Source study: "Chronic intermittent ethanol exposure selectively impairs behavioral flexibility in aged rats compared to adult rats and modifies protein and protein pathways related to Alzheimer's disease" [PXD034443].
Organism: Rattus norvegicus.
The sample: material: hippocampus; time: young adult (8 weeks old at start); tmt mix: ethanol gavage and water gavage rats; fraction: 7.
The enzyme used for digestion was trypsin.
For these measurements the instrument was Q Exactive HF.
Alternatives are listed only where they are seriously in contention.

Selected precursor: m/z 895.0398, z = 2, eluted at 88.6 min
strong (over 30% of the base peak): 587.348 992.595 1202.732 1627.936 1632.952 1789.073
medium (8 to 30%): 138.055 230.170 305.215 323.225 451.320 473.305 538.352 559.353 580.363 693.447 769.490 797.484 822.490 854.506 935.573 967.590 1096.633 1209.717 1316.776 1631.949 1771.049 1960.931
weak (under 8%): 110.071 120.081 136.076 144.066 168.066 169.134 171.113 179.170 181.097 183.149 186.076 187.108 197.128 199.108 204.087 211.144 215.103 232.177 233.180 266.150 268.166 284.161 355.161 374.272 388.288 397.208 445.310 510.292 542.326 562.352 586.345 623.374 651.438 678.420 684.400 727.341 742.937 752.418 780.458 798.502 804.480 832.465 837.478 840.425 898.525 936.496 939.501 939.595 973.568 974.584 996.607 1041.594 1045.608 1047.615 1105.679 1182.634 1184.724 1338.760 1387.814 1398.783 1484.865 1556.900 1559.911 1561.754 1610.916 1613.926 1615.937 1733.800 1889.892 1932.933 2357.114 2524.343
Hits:
#1 (tmtpro)-PANPLGIEIEK(tmtpro) - high, 99%
Mods: a TMTpro tag on the N-terminus and a TMTpro tag on K11
Elemental formula: C69[13C]14H139N15[15N]4O23
Theoretical neutral mass: 1788.0642 Da
Error: +0.5 ppm
Explained intensity: 61%
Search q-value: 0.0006
Protein match: Exocyst complex component 2 (Exoc2, O54921)
Position in protein: 131-141
Neutral mass: 1788.065 Da
Order not shown by the fragments: none
Annotated peaks:
| m/z | ion |
|---|---|
| 171.11 | int LG |
| 183.15 | int PL-CO |
| 211.14 | int PL |
| 268.17 | int PLG |
| 305.22 | cleaved tag |
| 374.27 | a1+ |
| 445.31 | a2+ |
| 451.32 | y1+ |
| 473.31 | b2+ |
| 510.29 | int PLGIE |
| 559.35 | a3+ |
| 562.35 | y2-H2O+ |
| 580.36 | y2+ |
| 587.35 | b3+ |
| 623.37 | int PLGIEI |
| 684.40 | b4+ |
| 693.45 | y3+ |
| 769.49 | a5+ |
| 780.46 | b5-NH3+ |
| 797.48 | b5+ |
| 804.48 | y4-H2O+ |
| 822.49 | y4+ |
| 837.48 | b6-NH3+ |
| 854.51 | b6+ |
| 935.57 | y5+ |
| 939.60 | a7+ |
| 967.59 | b7+ |
| 974.58 | y6-H2O+ |
| 992.60 | y6+ |
| 1096.63 | b8+ |
| 1105.68 | y7+ |
| 1184.72 | y8-H2O+ |
| 1202.73 | y8+ |
| 1209.72 | b9+ |
| 1316.78 | y9+ |
| 1338.76 | b10+ |
| 1387.81 | y10+ |
| 1789.07 | precursor+ |